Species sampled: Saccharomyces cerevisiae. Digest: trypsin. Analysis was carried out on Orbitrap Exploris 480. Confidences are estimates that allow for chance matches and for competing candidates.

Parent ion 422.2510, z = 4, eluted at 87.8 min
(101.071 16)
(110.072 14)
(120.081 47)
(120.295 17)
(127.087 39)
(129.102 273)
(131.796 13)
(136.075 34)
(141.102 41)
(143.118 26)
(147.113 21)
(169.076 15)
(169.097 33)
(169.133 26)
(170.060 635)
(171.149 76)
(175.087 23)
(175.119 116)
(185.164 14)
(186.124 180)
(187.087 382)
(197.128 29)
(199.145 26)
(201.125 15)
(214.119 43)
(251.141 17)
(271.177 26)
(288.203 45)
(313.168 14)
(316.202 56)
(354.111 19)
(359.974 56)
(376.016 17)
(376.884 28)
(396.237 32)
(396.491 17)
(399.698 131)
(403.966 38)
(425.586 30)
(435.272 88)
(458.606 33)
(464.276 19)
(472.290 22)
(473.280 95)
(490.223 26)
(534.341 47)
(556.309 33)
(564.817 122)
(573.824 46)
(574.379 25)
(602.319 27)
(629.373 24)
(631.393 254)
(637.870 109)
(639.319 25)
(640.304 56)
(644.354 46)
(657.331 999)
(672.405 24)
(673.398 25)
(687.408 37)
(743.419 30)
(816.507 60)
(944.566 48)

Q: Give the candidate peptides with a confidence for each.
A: NVVVKW[Oxidation]QGKPVFIR (fairly confident)

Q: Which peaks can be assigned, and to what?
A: 175.119 = y_1, 288.203 = y_2, 435.272 = y_3, 534.341 = y_4, 631.393 = y_5, 316.202 = y_5^2, 816.507 = y_7, 944.566 = y_8, 573.824 = y_9^2, 637.870 = y_10^2, 425.586 = y_10^3, 687.408 = y_11^2, 458.606 = y_11^3, 214.119 = b_2, 271.177 = y_2-NH3, 464.276 = y_8-NH3^2, 186.124 = a_2, 472.290 = internal KPVF, 101.071 = imm(Q), 120.081 = imm(F)